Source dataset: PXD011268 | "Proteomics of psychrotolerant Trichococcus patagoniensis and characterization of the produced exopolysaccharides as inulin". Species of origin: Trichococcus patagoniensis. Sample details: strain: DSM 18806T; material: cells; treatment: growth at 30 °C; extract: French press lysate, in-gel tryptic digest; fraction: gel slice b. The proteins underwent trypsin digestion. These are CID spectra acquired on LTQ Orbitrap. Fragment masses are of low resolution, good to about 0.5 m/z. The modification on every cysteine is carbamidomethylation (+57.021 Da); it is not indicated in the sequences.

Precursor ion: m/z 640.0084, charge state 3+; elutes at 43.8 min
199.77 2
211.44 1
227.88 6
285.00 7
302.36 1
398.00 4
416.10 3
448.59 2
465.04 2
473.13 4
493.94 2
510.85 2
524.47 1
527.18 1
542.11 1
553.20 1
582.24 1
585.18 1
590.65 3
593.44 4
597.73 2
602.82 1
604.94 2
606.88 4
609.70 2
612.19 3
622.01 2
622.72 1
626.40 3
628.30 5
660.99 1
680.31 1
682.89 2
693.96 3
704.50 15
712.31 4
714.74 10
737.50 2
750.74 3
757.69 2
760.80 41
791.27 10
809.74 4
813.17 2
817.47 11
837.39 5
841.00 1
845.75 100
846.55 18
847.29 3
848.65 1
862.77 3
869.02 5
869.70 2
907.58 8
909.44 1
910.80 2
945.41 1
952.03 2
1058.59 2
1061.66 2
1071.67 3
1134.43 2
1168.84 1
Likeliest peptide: NLGLISEVFKDGNDLQR, very high
Modified residues: none
Chemical formula: C83H136N24O28
Theoretical neutral mass: 1916.9956 Da
Precursor error: +4.1 ppm
Bond coverage: 5 of 16
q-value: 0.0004
Source protein: Amidophosphoribosyltransferase (purF, A0A2T5IIH2)
Residues: 57-73
Measured neutral mass: 1917.003 Da
Order taken from the database: N1-L2, G3-L4, S6-F9, K10-D14, L15-R17
Peak identities:
* 227.88 = b2
* 416.10 = y3
* 473.13 = y8(2+)
* 704.50 = y12(2+)
* 760.80 = y13(2+)
* 817.47 = y14(2+) or y7
* 845.75 = y15(2+)